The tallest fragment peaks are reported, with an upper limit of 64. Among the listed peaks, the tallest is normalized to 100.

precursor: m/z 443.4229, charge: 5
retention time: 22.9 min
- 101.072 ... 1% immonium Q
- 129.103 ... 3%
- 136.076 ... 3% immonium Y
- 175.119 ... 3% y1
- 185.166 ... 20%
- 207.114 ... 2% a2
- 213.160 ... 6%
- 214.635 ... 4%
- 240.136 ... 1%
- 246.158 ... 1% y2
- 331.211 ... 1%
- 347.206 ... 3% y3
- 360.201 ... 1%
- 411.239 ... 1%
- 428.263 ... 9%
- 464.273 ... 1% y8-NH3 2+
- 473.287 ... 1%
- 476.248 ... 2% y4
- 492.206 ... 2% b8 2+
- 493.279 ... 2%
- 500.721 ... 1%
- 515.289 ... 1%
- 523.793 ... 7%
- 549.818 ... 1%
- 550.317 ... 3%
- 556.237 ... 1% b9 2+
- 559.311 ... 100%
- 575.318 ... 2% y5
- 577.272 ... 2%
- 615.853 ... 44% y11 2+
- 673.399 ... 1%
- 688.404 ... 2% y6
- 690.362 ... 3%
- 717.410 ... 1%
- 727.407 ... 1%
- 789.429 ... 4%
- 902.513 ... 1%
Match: AYDHHMLDQSAQKIVETAR (90%)
Mods: none; Molecular formula: C94H149N29O31S; Theoretical neutral mass: 2212.0695 Da; Explained intensity: 28%; Observed mass: 2212.078 Da; Residues the ladder does not order: A1-D8, S10-K13
Likely also present: VLAYRGEIPGVR [z=3] - b2 213.16, y3 331.21, y4 428.26, b7 789.43, b8 902.51

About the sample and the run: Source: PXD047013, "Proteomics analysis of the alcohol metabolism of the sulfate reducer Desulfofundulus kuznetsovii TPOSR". Sample from Desulfofundulus sp. TPOSR. Recorded for this sample: strain: TPOSR (DSM 110707); genome: GCF_011393055.1; material: cells; treatment: lactate (20 mM) as electron donor; time: mid-exponential phase. Enzymatic digestion was performed using trypsin. Fragmentation by HCD; spectra measured on Orbitrap Exploris 480.